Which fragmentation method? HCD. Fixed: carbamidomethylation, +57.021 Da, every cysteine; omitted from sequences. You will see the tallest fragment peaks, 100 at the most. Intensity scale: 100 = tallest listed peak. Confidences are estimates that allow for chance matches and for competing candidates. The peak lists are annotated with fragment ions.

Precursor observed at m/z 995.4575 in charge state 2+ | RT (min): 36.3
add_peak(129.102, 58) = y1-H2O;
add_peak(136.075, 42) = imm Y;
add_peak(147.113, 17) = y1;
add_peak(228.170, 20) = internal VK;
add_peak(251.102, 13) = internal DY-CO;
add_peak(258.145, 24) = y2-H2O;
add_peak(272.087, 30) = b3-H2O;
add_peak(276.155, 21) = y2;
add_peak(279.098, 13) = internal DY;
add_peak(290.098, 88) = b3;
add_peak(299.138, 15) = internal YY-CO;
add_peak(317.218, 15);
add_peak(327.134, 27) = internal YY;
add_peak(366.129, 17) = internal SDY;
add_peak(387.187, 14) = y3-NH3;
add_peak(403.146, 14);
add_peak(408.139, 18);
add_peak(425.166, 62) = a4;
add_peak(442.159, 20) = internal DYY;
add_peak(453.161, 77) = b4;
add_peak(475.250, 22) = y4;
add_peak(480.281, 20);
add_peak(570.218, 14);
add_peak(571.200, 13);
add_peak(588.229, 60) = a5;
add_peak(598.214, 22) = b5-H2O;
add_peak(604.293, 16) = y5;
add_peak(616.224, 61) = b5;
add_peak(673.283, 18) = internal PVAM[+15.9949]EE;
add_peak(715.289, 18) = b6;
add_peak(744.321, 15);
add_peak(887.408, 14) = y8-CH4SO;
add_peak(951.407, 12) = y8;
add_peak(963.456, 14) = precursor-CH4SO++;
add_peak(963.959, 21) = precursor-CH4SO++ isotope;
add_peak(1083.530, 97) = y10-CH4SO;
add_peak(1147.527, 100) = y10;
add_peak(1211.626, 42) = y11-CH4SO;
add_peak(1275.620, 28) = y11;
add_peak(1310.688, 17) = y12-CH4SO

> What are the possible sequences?
#1 SSDYYVKPVAM[+15.9949]EEAQEK | confident, 99%

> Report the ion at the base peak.
Identity of m/z 1147.527: y10 - the last 10 residues (PVAMEEAQEK), charge 1+.

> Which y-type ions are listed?
y1, y2, y4, y5, y8, y10 and y11.